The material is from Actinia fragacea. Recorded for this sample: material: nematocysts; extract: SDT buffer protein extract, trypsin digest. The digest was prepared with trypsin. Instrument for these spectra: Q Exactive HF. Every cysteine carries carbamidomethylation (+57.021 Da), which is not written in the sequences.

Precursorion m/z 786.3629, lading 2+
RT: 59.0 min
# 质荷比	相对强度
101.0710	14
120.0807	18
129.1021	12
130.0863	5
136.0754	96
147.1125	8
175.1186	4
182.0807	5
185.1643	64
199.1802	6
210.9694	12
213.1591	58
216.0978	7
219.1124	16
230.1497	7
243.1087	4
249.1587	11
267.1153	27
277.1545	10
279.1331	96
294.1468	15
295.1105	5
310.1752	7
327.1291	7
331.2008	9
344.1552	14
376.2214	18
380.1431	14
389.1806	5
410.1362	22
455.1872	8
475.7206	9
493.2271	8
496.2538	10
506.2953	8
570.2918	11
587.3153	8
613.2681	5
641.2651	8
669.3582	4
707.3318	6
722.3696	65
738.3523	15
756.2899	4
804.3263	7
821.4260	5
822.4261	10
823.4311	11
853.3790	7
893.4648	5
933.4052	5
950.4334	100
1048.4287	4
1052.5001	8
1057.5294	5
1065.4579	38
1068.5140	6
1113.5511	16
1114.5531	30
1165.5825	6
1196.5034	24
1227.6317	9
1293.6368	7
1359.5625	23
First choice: VLYMDPDNQWYK [almost certain, 99%]
Modified residues: none | Elemental formula: C73H102N16O21S | Theoretical neutral mass: 1570.7126 Da | Protein: Growth factor receptor-bound protein 2-like (LOC116291199, A0A6P8HEP0) | Position in protein: 27-38 | Measured neutral mass: 1570.711 Da
Peak labels: 950.4334 is y7 | 136.0754 is immonium Y | 185.1643 is a2 | 213.1591 is b2 | 1065.4579 is y8 | 267.1153 is internal YM-CO | 1196.5034 is y9 | 1359.5625 is y10 | 410.1362 is internal YMD | 376.2214 is b3 | 738.3523 is y5 | 101.0710 is immonium Q | 129.1021 is y1-H2O | 249.1587 is internal LY-CO | 496.2538 is y3 | 277.1545 is internal LY | 475.7206 is y7++ | 147.1125 is y1 | 455.1872 is internal PDNQ | 641.2651 is internal PDNQW | 327.1291 is internal PDN | 310.1752 is y2 | 853.3790 is y6 | 804.3263 is internal PDNQWY | 295.1105 is internal YM | 130.0863 is y1-NH3 | 933.4052 is y7-NH3 | 1048.4287 is y8-NH3 | 243.1087 is internal NQ